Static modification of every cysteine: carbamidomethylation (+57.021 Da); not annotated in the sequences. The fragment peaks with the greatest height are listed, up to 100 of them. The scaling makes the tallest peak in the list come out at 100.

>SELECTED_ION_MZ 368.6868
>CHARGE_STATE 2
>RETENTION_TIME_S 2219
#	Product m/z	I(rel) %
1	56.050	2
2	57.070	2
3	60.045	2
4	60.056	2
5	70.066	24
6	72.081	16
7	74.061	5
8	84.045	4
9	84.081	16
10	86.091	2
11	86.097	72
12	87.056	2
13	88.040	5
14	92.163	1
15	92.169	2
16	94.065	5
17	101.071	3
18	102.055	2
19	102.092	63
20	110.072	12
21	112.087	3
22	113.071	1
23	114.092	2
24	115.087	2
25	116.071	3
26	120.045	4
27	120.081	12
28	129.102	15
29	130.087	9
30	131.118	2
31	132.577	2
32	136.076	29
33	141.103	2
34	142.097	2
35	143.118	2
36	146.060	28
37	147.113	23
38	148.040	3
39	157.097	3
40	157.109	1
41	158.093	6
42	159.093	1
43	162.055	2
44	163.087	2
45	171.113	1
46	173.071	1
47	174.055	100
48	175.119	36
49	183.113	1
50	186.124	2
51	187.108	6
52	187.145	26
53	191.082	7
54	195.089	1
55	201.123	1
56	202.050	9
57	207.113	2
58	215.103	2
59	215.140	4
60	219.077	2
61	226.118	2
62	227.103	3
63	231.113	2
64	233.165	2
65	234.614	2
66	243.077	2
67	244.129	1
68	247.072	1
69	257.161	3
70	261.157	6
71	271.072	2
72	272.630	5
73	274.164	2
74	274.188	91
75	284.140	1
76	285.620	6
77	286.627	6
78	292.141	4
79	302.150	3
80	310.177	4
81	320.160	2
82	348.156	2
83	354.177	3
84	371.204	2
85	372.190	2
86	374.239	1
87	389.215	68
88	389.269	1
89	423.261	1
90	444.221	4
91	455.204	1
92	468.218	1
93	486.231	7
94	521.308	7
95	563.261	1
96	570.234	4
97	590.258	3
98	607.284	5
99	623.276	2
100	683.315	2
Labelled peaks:
y1 +K	147.113
y2 +N	261.157
y4 +GA	389.215
y6 +M[+15.9949]S	623.276
b3 +LM[+15.9949]S	348.156
b6 +GAN	590.258
y1-H2O	129.102
y1-NH3	130.087
y2-NH3	244.129
y4-H2O	371.204
y4-NH3	372.190
a3	320.160
imm. S	60.045
imm. K-NH3	84.081
imm. L/I	86.097
imm. N	87.056
Candidates, best first:
#1 LM[+15.9949]SGANK	uncertain
#2 LSM[+15.9949]GANK	outside chance
Two adjacent residues could be the other way round.
Measured neutral mass: 735.359 Da

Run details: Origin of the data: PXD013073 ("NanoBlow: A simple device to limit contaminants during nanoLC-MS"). This one is from Mus musculus. The study tests a simple gas-curtain device (NanoBlow) that keeps contaminant ions out of the mass spectrometer inlet during nanoLC-MS. A mouse brain tryptic digest was injected repeatedly at two peptide loads to follow contaminant build-up and peptide identifications over many injections. The enzyme used for digestion was trypsin. Data were collected with HCD fragmentation on Q Exactive.